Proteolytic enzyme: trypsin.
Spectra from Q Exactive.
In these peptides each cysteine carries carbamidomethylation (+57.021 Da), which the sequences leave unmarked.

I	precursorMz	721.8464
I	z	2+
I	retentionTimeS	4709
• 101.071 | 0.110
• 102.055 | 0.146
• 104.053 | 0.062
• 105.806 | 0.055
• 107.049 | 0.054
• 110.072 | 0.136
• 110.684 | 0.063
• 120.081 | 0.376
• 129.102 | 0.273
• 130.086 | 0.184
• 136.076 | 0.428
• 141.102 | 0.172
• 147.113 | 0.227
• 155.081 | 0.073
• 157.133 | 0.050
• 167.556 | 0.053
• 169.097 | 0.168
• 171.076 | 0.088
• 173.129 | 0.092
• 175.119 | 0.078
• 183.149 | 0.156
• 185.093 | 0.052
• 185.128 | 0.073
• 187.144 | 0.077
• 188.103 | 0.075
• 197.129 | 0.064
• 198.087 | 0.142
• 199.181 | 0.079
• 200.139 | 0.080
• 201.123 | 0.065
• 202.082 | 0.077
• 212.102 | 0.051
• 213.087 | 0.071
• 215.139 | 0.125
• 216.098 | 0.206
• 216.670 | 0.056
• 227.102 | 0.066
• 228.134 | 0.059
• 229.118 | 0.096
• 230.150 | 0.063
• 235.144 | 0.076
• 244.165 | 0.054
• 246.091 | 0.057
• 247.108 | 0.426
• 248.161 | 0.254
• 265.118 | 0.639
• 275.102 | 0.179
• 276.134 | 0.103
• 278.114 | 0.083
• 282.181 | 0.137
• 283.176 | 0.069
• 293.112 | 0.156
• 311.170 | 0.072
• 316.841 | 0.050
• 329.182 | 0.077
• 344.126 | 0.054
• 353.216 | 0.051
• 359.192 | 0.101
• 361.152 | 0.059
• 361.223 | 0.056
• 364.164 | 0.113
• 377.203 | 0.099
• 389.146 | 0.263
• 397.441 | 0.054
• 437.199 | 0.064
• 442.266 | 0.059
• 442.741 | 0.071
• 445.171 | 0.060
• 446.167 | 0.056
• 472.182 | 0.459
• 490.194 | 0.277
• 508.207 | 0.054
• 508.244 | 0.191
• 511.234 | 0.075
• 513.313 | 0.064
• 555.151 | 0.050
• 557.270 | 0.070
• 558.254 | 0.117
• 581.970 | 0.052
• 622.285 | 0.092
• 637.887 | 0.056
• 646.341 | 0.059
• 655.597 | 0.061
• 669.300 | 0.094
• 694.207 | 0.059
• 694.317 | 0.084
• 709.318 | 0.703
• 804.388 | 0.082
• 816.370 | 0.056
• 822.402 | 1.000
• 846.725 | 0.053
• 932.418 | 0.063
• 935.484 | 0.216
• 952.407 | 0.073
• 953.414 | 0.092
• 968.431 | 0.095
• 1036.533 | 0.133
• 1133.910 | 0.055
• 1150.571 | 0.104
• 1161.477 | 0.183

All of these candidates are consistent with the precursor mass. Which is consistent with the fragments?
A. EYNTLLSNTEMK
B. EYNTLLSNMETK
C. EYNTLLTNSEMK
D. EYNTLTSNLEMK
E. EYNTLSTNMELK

Option B. Matched b and y ions by option: 10 for A, 12 for B, 8 for C, 7 for D and 7 for E.

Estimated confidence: high
Marked peaks: 102.055 a1 | 104.053 immonium M | 129.102 y1-H2O | 130.086 y1-NH3 | 136.076 immonium Y | 147.113 y1 | 173.129 int LS-CO | 187.144 int TL-CO | 188.103 int NT-CO | 197.129 int TL-H2O | 198.087 int NT-H2O | 201.123 int LS | 202.082 int SN | 215.139 int TL | 216.098 int NT | 230.150 y2-H2O | 246.091 int NM | 248.161 y2 | 265.118 a2 | 275.102 b2-H2O | 278.114 int YN | 293.112 b2 | 311.170 int NTL-H2O | 329.182 int NTL | 359.192 y3-H2O | 377.203 y3 | 389.146 b3-H2O | 442.266 int NTLL | 490.194 b4-H2O | 508.207 b4 | 508.244 y4 | 622.285 y5 | 709.318 y6 | 822.402 y7 | 935.484 y8 | 1036.533 y9 | 1150.571 y10